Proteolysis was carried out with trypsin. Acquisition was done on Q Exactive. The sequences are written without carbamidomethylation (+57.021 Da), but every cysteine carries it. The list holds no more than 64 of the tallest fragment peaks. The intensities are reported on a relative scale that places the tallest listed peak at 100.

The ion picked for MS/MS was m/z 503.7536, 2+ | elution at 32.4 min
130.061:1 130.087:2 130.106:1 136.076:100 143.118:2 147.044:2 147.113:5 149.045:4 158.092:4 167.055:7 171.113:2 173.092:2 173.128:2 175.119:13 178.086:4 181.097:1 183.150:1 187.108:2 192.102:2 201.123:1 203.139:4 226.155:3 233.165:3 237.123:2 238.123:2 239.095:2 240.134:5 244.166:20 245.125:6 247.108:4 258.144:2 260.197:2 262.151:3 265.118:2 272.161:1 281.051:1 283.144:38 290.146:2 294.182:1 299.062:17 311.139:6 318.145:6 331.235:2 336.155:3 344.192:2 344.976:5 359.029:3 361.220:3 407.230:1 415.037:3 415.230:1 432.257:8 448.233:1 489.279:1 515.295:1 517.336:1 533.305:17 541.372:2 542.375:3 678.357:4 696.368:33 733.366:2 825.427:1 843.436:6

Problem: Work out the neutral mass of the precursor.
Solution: Neutral mass = 2 × (m/z − 1.00728) = 1005.493 Da.

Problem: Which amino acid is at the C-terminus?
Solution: Residue: arginine (R).

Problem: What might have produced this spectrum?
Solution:
1) YFYTAVSR (prob. 0.99)

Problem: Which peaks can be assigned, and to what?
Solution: 175.119 (y1), 262.151 (y2), 361.220 (y3), 432.257 (y4), 533.305 (y5), 696.368 (y6), 843.436 (y7), 311.139 (b2), 158.092 (y1-NH3), 245.125 (y2-NH3), 344.192 (y3-NH3), 415.230 (y4-NH3), 515.295 (y5-H2O), 678.357 (y6-H2O), 825.427 (y7-H2O), 283.144 (a2), 143.118 (int(AV-CO)), 171.113 (int(AV)), 173.092 (int(TA)), 187.108 (int(VS)), 237.123 (int(YT-CO)), 240.134 (int(AVS-H2O)), 247.108 (int(YT-H2O)), 258.144 (int(AVS)), 265.118 (int(YT)), 272.161 (int(TAV)), 318.145 (int(YTA-H2O)), 336.155 (int(YTA)), 136.076 (Y immonium)